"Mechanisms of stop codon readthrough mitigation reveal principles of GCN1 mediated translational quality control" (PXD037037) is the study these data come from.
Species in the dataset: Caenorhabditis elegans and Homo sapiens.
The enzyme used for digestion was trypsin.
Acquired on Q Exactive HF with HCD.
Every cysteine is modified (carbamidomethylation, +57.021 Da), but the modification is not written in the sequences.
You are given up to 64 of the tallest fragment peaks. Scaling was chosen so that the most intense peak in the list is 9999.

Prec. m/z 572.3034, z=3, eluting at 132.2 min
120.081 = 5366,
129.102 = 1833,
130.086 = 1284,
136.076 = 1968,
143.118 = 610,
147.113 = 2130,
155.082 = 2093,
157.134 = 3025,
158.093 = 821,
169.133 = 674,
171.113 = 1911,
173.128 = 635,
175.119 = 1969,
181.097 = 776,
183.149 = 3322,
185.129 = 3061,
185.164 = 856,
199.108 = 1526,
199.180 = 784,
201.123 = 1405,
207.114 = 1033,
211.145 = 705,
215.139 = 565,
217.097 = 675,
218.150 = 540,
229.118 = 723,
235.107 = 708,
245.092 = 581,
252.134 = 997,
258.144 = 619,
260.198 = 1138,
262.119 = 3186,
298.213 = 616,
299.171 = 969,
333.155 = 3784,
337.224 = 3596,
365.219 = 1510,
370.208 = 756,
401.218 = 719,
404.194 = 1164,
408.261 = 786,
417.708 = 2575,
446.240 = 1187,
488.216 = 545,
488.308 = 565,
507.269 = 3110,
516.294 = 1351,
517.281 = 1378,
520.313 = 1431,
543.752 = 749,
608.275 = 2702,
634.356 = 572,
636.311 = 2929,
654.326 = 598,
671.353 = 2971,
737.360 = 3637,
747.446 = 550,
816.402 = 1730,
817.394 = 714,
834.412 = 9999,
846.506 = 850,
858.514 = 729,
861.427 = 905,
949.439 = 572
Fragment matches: 175.119 y1 +R, 507.269 y5, 636.311 y6 +E, 737.360 y7 +T, 834.412 y8 +P, 417.708 y8^2, 262.119 b2 +FN, 333.155 b3 +A, 446.240 b4 +I, 517.281 b5 +A, 671.353 b7 +PG, 158.093 y1-17, 816.402 y8-18, 245.092 b2-17, 654.326 b7-17, 155.082 internal PG, 157.134 internal AI-28, 171.113 internal PT-28, 181.097 internal PT-18, 183.149 internal PI-28, 185.129 internal AI, 199.108 internal PT, 211.145 internal PI, 252.134 internal PGP, 299.171 internal NAI, 365.219 internal PGPI, 370.208 internal NAIA, 120.081 immonium F
Peptide call: FNAIAPGPIPTEGAFGR
Estimated confidence: 99%
Formula: C79H119N21O22 | Error: +2.6 ppm | Bonds covered: 10 of 16 | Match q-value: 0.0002 | Observed mass: 1713.888 Da